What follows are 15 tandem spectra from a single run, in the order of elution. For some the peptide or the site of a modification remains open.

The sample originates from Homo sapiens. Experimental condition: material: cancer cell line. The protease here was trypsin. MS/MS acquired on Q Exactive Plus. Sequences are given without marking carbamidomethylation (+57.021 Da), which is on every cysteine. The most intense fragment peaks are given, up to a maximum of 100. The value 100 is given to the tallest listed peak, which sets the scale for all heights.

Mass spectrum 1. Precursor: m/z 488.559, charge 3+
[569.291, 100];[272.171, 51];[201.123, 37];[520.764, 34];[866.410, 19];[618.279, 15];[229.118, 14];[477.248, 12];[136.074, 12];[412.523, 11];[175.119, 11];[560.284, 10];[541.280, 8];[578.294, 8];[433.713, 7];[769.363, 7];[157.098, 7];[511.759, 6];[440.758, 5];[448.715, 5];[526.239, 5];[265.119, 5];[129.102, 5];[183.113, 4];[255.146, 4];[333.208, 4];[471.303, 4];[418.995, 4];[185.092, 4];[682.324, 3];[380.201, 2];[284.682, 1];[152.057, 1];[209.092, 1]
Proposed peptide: VEPSSQSPGRS[Phospho]PR - fair; VEPSSQS[Phospho]PGRSPR - speculative
Localization is not certain.
Marked peaks (best match): 569.291 y11-H3PO4²⁺, 272.171 y2, 201.123 a2, 520.764 y10-H3PO4²⁺, 618.279 y11²⁺, 229.118 b2, 477.248 y9-H3PO4²⁺, 412.523 y11³⁺, 175.119 y1, 157.098 int(PS-CO), 526.239 y9²⁺, 255.146 y2-NH3, 185.092 int(PS)

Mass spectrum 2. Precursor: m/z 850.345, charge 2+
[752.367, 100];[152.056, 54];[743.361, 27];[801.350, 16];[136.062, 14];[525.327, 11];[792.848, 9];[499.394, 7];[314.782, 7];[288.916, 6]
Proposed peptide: LS[Phospho]GEHSESST[Phospho]PRPR - speculative; LSGEHSESS[Phospho]T[Phospho]PRPR - speculative; LSGEHS[Phospho]ESST[Phospho]PRPR - speculative; LSGEHSES[Phospho]ST[Phospho]PRPR - speculative
Localization is not certain.
Marked peaks (best match): 801.350 parent-H3PO4²⁺, 525.327 y4

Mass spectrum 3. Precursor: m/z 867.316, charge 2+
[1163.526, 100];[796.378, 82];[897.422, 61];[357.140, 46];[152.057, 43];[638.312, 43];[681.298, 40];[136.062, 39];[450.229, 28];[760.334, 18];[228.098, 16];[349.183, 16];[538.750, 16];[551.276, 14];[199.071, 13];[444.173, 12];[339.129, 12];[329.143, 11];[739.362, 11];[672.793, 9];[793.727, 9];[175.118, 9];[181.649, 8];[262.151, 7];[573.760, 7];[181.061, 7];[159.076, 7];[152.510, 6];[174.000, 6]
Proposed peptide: TGS[Phospho]ESS[Phospho]QTGTSTTSSR - fair; TGSES[Phospho]S[Phospho]QTGTSTTSSR - speculative; TGS[Phospho]ES[Phospho]SQTGTSTTSSR - speculative
Localization is not certain.
Marked peaks (best match): 796.378 y8, 897.422 y9, 357.140 b4-H3PO4, 638.312 y6, 450.229 y4, 228.098 b3-H3PO4, 349.183 y3, 551.276 y5, 444.173 b5-H3PO4, 739.362 y7, 175.118 y1, 262.151 y2, 159.076 b2

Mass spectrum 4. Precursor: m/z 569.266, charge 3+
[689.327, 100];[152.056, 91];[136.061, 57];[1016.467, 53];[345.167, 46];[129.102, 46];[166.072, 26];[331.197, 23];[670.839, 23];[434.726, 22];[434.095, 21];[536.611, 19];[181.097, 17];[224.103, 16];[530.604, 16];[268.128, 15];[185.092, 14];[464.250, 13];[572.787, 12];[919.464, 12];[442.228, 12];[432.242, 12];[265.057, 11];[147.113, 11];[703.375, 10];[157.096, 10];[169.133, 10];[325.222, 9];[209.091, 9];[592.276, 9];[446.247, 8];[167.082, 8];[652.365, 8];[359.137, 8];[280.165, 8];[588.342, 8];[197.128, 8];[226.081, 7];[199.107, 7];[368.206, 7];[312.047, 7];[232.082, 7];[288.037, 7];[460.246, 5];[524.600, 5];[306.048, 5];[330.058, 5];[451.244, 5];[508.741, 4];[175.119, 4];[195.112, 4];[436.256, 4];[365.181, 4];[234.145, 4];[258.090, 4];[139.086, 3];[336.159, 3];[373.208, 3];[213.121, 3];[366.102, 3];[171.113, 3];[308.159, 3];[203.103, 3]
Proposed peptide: S[Phospho]PTPVKPTEPCTPSK - good; SPT[Phospho]PVKPTEPCTPSK - speculative
Localization is not certain.
Marked peaks (best match): 689.327 y6, 1016.467 y9, 345.167 y6²⁺, 129.102 y1-H2O, 331.197 y3, 670.839 y12²⁺, 536.611 parent-H3PO4³⁺, 181.097 int(PT-H2O), 268.128 b3-H3PO4, 185.092 int(PS), 464.250 b5-H3PO4, 572.787 y10²⁺, 432.242 y4, 265.057 b2, 147.113 y1, 157.096 y3-H2O²⁺, 169.133 int(PV-CO), 325.222 int(PVK), 592.276 y5, 167.082 b2-H3PO4, 652.365 int(PVKPTE), 359.137 int(PCT), 197.128 int(PV), 199.107 int(PT), 460.246 b9-H3PO4²⁺, 508.741 y9²⁺, 365.181 b4-H3PO4, 234.145 y2, 258.090 int(PC), 336.159 y6-H2O²⁺, 366.102 b3, 171.113 int(PT-CO)

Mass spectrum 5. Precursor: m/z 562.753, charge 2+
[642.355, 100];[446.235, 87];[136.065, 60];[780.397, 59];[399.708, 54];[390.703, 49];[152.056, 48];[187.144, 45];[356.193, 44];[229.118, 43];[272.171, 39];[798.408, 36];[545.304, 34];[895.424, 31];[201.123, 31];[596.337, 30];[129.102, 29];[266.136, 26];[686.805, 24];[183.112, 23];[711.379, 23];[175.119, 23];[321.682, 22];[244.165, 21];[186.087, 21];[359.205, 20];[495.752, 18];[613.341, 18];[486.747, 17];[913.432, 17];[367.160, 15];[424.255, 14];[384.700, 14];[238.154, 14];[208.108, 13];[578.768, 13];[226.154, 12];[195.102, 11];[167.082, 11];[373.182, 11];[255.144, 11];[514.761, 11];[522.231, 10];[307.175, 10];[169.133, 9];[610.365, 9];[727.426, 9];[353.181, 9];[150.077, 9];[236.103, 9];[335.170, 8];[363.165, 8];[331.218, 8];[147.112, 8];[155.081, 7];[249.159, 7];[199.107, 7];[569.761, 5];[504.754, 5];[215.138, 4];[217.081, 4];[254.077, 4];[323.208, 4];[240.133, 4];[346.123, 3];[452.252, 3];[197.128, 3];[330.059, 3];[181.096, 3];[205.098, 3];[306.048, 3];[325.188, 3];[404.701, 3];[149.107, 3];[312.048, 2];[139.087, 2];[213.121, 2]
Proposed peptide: LDSS[Phospho]PVSSPR - firm
Marked peaks: 642.355 y6, 446.235 y4, 399.708 y8-H3PO4²⁺, 356.193 y7-H3PO4²⁺, 229.118 b2, 272.171 y2, 798.408 y8-H3PO4, 545.304 y5, 201.123 a2, 711.379 y7-H3PO4, 175.119 y1, 321.682 y6²⁺, 359.205 y3, 913.432 y9-H3PO4, 255.144 y2-NH3, 169.133 int(PV-CO), 197.128 int(PV)

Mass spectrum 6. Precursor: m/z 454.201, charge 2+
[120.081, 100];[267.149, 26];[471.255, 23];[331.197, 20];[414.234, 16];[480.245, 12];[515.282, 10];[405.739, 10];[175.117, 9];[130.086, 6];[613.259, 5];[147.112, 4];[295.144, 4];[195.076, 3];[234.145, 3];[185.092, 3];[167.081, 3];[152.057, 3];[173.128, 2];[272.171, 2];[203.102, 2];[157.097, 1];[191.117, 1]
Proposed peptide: FFTT[Phospho]PSK - good
Marked peaks: 120.081 imm. F, 267.149 a2, 331.197 y3, 414.234 y4-H3PO4, 515.282 y5-H3PO4, 130.086 y1-NH3, 613.259 y5, 147.112 y1, 295.144 b2, 234.145 y2, 185.092 int(PS), 167.081 int(PS-H2O), 157.097 int(PS-CO)

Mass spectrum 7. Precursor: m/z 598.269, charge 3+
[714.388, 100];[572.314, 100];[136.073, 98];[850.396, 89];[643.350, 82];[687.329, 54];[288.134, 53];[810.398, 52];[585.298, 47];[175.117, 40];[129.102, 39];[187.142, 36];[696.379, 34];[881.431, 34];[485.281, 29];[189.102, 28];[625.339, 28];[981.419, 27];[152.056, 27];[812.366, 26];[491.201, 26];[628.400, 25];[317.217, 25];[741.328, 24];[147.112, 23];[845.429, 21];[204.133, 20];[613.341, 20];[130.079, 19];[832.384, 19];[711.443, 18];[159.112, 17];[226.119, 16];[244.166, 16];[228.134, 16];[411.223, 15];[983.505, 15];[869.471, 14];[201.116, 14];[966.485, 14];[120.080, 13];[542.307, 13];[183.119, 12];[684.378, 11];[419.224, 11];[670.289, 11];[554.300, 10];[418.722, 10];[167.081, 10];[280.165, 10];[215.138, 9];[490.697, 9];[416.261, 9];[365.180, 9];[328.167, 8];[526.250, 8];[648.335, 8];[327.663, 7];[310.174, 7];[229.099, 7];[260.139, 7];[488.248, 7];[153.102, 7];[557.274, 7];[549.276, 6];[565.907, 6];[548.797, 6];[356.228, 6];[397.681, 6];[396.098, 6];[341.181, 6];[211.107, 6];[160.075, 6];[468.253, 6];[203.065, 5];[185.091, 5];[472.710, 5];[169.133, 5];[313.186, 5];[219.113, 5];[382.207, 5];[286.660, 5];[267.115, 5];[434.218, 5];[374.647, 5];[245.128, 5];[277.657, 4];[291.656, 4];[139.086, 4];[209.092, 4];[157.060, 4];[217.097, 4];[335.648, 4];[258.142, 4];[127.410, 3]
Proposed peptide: NKLESDYMAASS[Phospho]QLR - good; NKLESDYMAAS[Phospho]SQLR - speculative
Localization is not certain.
Marked peaks (best match): 714.388 y7-H3PO4, 136.073 imm. Y, 850.396 b7, 643.350 y6-H3PO4, 687.329 b6, 175.117 y1, 981.419 b8, 812.366 y7, 741.328 y6, 845.429 y8-H3PO4, 832.384 b7-H2O, 226.119 b2-NH3, 670.289 y5, 554.300 b5-H2O, 416.261 y3, 356.228 b3, 397.681 y7-H2O²⁺, 203.065 int(SD), 335.648 y5²⁺

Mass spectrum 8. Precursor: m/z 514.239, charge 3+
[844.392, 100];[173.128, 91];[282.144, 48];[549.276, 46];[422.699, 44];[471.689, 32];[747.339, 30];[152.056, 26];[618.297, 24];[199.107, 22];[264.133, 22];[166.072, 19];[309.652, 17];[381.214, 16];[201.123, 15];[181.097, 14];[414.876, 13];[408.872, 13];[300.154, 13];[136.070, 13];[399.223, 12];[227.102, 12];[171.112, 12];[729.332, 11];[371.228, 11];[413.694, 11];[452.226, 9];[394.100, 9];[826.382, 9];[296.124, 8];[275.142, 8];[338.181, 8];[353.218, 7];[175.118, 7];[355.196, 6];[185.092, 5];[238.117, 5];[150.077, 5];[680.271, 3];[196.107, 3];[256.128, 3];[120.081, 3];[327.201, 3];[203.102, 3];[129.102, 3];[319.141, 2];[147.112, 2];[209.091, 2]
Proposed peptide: SLPTTVPES[Phospho]PNYR - firm
Marked peaks: 844.392 y7-H3PO4, 173.128 a2, 282.144 int(PTT-H2O), 549.276 y4, 422.699 y7-H3PO4²⁺, 471.689 y7²⁺, 747.339 y6-H3PO4, 618.297 y5-H3PO4, 199.107 int(PT), 309.652 y5-H3PO4²⁺, 381.214 b4-H2O, 201.123 b2, 181.097 int(PT-H2O), 300.154 int(PTT), 399.223 b4, 227.102 int(PE), 171.112 int(PT-CO), 371.228 a4, 452.226 y3, 394.100 int(PES[Phospho]), 275.142 y4²⁺, 338.181 y2, 175.118 y1, 185.092 int(TT-H2O), 203.102 int(TT), 209.091 int(PE-H2O)

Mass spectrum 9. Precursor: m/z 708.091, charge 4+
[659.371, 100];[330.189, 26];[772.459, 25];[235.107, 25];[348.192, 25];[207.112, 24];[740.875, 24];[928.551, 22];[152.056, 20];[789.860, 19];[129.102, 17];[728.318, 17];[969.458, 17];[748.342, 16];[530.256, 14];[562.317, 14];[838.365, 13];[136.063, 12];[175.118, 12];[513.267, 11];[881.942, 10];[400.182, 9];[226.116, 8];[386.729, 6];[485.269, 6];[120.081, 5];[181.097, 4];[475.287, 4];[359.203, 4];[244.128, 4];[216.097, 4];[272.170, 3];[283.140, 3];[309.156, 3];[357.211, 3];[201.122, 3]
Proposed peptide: KDLS[Phospho]LGLDDSRTNT[Phospho]PQGVLPSSQLK - tentative; KDLSLGLDDS[Phospho]RTNT[Phospho]PQGVLPSSQLK - speculative; KDLSLGLDDSRT[Phospho]NT[Phospho]PQGVLPSSQLK - speculative
Localization is not certain.
Marked peaks (best match): 659.371 y6, 330.189 y6²⁺, 772.459 y7, 928.551 y9, 789.860 b14-H3PO4²⁺, 129.102 y1-H2O, 748.342 b13²⁺, 562.317 y5, 513.267 int(PSSQL), 400.182 int(PSSQ), 226.116 b2-H2O, 386.729 y7²⁺, 475.287 y4, 244.128 b2, 216.097 int(TN), 283.140 int(PQG), 357.211 b3

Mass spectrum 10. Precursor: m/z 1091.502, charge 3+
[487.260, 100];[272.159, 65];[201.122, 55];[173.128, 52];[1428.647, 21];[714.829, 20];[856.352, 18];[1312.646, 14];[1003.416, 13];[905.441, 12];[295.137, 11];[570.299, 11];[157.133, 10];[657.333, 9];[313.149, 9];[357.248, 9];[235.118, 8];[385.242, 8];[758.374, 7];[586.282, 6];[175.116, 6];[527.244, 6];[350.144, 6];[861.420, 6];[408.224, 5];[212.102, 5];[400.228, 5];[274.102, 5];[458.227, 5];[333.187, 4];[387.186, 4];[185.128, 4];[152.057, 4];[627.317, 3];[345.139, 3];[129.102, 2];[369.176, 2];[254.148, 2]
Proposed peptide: TVAISDAAQLPHDYCTTPGGTLFSTT[Phospho]PGGTR - fair; TVAISDAAQLPHDYCTTPGGTLFS[Phospho]TTPGGTR - speculative
Localization is not certain.
Marked peaks (best match): 487.260 y5, 272.159 b3, 201.122 b2, 173.128 a2, 1428.647 y14, 714.829 y14²⁺, 856.352 y8, 1003.416 y9, 905.441 y9-H3PO4, 570.299 y6-H3PO4, 157.133 int(AI-CO), 313.149 int(TPGG), 357.248 a4, 235.118 int(PH), 385.242 b4, 758.374 y8-H3PO4, 175.116 y1, 350.144 int(PHD), 212.102 int(PGG), 274.102 int(SDA), 333.187 y3, 387.186 int(AISD), 185.128 int(AI), 345.139 int(SDAA), 254.148 b3-H2O

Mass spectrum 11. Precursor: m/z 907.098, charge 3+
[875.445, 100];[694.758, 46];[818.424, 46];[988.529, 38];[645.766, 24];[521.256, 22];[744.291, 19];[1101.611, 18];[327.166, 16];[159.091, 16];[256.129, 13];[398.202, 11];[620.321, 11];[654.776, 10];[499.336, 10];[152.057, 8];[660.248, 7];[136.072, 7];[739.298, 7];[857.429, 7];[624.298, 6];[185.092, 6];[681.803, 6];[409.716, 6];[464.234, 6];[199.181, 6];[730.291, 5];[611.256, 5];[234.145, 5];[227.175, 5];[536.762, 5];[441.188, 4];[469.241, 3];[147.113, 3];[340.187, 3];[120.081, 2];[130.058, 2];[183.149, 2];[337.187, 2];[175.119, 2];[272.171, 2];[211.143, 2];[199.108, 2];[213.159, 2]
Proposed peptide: AGWGS[Phospho]PCHLSGESVILLGPTVGTESK - fair; AGWGSPCHLS[Phospho]GESVILLGPTVGTESK - speculative
Localization is not certain.
Marked peaks (best match): 875.445 y9, 694.758 b13-H2O²⁺, 818.424 y8, 988.529 y10, 521.256 y5, 744.291 b14-H2O²⁺, 1101.611 y11, 159.091 imm. W, 256.129 int(GPT), 620.321 y6, 654.776 b13-H3PO4²⁺, 660.248 b12²⁺, 857.429 y9-H2O, 409.716 y8²⁺, 464.234 y4, 199.181 int(IL-CO), 611.256 b12-H3PO4²⁺, 234.145 y2, 227.175 int(IL), 441.188 b5-H3PO4, 147.113 y1, 199.108 int(PT), 213.159 int(VI)

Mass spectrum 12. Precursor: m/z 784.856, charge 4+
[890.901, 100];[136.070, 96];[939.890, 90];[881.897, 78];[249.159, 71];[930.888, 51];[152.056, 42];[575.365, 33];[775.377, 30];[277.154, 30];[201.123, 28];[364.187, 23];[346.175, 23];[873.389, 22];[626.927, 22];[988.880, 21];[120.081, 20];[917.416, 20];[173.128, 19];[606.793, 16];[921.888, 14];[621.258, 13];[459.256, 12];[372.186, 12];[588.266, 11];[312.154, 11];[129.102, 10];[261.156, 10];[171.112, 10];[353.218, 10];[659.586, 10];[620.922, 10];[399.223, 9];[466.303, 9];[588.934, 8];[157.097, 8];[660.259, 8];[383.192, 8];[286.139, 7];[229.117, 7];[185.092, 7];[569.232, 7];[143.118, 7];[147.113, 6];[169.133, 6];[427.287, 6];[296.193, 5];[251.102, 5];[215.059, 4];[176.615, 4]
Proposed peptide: LYSLLGIDLTAPSNNSS[Phospho]PRDS[Phospho]PCKENK - tentative; LYSLLGIDLTAPS[Phospho]NNSSPRDS[Phospho]PCKENK - speculative; LYSLLGIDLTAPSNNS[Phospho]SPRDS[Phospho]PCKENK - speculative
Localization is not certain.
Marked peaks (best match): 939.890 y16-H3PO4²⁺, 249.159 a2, 775.377 y6, 277.154 b2, 364.187 b3, 346.175 b3-H2O, 988.880 y16²⁺, 606.793 y10-H3PO4²⁺, 459.256 b4-H2O, 372.186 y3-H2O, 129.102 y1-H2O, 261.156 y2, 659.586 y16³⁺, 399.223 int(LGID), 286.139 int(GID), 147.113 y1

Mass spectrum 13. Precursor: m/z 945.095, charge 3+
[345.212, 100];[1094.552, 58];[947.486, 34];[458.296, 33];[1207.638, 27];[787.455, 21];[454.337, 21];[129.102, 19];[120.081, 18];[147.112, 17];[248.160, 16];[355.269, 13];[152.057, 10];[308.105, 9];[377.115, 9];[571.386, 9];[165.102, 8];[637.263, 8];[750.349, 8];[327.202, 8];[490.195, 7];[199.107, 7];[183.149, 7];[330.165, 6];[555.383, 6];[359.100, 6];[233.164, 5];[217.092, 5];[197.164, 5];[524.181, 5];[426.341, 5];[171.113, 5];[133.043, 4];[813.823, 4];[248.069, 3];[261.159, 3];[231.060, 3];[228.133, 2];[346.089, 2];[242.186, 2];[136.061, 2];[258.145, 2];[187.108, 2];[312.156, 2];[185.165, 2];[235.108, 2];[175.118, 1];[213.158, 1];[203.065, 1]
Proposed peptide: KIIVTDS[Phospho]DDDDDDVIFCSEILPTK - good
Marked peaks: 345.212 y3, 1094.552 y9, 947.486 y8, 458.296 y4, 1207.638 y10, 787.455 y7, 454.337 b4, 129.102 y1-H2O, 120.081 imm. F, 147.112 y1, 248.160 y2, 355.269 b3, 308.105 int(FC), 327.202 y3-H2O, 490.195 int(CSEI), 199.107 int(PT), 330.165 int(SEI), 555.383 b5, 233.164 int(IF-CO), 524.181 int(FCSE), 426.341 a4, 171.113 int(PT-CO), 133.043 imm. C(cam), 813.823 b14²⁺, 248.069 int(CS), 261.159 int(IF), 231.060 int(DD), 346.089 int(DDD), 242.186 b2, 312.156 int(SEI-H2O), 185.165 int(IV-CO), 213.158 int(IV), 203.065 int(DD-CO)

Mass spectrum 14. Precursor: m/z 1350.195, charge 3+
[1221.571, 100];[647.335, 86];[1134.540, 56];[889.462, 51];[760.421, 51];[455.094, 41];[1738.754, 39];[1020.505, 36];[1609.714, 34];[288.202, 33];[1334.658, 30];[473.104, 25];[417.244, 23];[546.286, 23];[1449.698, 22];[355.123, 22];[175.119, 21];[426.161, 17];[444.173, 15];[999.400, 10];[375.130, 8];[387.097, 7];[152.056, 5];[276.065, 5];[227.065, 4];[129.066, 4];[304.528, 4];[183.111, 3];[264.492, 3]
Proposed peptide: EDQALS[Phospho]KEEEMETES[Phospho]DAEVECDLSNMEITEELR - tentative; EDQALS[Phospho]KEEEMET[Phospho]ESDAEVECDLSNMEITEELR - speculative; EDQALSKEEEMET[Phospho]ES[Phospho]DAEVECDLSNMEITEELR - speculative
Localization is not certain.
Marked peaks (best match): 1221.571 y10, 647.335 y5, 1134.540 y9, 889.462 y7, 760.421 y6, 1738.754 y14, 1020.505 y8, 1609.714 y13, 288.202 y2, 1334.658 y11, 417.244 y3, 546.286 y4, 1449.698 y12, 355.123 b3-H2O, 175.119 y1, 426.161 b4-H2O, 444.173 b4, 375.130 int(NME), 276.065 int(CD), 227.065 b2-H2O

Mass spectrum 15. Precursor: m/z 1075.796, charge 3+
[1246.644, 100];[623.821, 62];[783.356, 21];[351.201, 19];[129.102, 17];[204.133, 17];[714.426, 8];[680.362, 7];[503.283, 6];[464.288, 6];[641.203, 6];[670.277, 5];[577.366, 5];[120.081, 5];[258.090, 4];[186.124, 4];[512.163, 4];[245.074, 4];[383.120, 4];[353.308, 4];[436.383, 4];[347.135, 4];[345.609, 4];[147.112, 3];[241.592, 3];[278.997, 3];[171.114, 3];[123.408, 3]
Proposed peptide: KLES[Phospho]SEENLS[Phospho]SEDEELPCFQHLLFGK - speculative; KLES[Phospho]SEENLSS[Phospho]EDEELPCFQHLLFGK - speculative; KLESS[Phospho]EENLS[Phospho]SEDEELPCFQHLLFGK - speculative; KLESS[Phospho]EENLSS[Phospho]EDEELPCFQHLLFGK - speculative
Localization is not certain.
Marked peaks (best match): 1246.644 y10, 623.821 y10²⁺, 783.356 int(PCFQHL), 351.201 y3, 129.102 y1-H2O, 204.133 y2, 714.426 y6, 680.362 y11²⁺, 464.288 y4, 670.277 int(PCFQH), 577.366 y5, 120.081 imm. F, 258.090 int(PC), 186.124 y2-H2O, 245.074 int(ED), 147.112 y1